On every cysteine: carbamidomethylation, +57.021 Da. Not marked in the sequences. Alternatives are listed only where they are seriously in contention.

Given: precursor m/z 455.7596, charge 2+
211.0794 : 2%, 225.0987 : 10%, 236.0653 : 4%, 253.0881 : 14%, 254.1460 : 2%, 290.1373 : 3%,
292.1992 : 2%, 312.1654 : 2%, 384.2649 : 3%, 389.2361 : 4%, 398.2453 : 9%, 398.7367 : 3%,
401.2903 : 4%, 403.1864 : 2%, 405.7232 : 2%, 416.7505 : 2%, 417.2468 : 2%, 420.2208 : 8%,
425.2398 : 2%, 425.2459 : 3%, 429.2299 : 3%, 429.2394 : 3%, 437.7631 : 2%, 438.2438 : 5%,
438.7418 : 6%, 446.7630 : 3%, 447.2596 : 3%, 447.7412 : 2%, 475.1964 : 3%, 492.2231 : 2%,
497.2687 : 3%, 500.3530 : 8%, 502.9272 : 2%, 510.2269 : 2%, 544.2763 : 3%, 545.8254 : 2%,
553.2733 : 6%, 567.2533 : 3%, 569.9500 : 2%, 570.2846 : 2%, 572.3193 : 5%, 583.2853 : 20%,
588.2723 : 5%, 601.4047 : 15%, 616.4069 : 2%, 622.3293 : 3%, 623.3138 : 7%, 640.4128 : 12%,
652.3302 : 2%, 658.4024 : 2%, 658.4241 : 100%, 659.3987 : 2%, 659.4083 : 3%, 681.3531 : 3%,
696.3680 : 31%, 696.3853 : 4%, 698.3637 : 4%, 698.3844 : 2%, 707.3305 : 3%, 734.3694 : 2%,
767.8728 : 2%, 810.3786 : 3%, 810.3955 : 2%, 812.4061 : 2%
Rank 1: DHGTVLLR, probability 99%
Formula: C39H67N13O12
Mass error: +1.6 ppm
Share of listed intensity explained: 50%
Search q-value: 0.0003
Neutral mass: 909.505 Da
Fragment assignments:
* 225.10 = a2
* 253.09 = b2
* 292.20 = y5-H2O++
* 312.17 = b6++
* 384.26 = y3-NH3
* 389.24 = y7-H2O++
* 398.25 = y7++
* 401.29 = y3
* 492.22 = b5-H2O
* 500.35 = y4
* 510.23 = b5
* 601.40 = y5
* 623.31 = b6
* 640.41 = y6-H2O
* 658.42 = y6

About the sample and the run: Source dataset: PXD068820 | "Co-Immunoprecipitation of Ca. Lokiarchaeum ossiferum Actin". Sample source (organism): Candidatus Lokiarchaeum ossiferum. Conditions of this sample: material: formaldehyde-crosslinked cell lysate; treatment: IgG beads (control); extract: immunoprecipitation, on-bead digest. Digestion protease: trypsin. Data were collected on timsTOF HT.